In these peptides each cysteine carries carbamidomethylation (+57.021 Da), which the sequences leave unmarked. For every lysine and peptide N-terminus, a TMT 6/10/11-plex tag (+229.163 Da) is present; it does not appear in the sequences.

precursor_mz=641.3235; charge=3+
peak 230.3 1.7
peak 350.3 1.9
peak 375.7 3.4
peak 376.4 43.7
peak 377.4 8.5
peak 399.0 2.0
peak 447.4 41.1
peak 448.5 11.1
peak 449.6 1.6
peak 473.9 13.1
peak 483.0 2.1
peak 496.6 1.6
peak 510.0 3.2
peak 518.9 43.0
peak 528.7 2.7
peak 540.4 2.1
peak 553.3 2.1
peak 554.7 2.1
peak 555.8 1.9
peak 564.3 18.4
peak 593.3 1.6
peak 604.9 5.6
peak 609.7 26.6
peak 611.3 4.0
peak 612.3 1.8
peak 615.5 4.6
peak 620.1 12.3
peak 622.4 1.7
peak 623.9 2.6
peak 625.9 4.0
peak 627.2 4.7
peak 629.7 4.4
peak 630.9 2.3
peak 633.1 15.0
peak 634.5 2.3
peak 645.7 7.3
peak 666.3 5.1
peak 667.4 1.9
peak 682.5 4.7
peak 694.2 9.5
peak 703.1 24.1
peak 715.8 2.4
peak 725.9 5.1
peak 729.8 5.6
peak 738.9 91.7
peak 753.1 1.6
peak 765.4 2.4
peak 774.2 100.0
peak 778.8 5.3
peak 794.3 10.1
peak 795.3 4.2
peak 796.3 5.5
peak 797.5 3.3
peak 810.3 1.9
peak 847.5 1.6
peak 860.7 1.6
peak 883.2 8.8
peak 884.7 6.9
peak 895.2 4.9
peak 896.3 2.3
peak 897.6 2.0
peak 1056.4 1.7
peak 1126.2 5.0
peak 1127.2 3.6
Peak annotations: 376.4: y1, 447.4: y2, 633.1: y4, 796.3: y5, 666.3: b3, 794.3: b5, 895.2: b6, 1126.2: b8, 703.1: b10(2+), 774.2: b12(2+), 518.9: b7-H2O(2+), 554.7: b8-H2O(2+), 620.1: y10-NH3(2+) or y10-H2O(2+), 694.2: b10-H2O(2+) or b10-NH3(2+), 377.4: y1 isotope, 448.5: y2 isotope, 667.4: b3 isotope, 795.3: b5 isotope, 896.3: b6 isotope, 1127.2: b8 isotope
Top candidate: CYLGATCAYDAAK
How sure: 99%
Theoretical neutral mass: 1920.9480 Da
Explained intensity: 56%
Bond coverage: 8 of 12
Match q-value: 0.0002
Measured neutral mass: 1920.949 Da
Order not fixed by the main ion series: C1-L3, G4-A5, C7-A8

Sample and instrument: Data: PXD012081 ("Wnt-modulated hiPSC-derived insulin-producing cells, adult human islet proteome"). The biological material was derived from Homo sapiens. The sample: run type: fraction series; material: hiPSC-derived pancreatic endocrine cells and adult pancreatic islets (mixed in TMT pool); extract: basic pH reversed-phase peptide fraction. Proteins were proteolysed with trypsin. Fragmentation: CID; instrument: Orbitrap Fusion. Fragment tolerance: 0.5 m/z.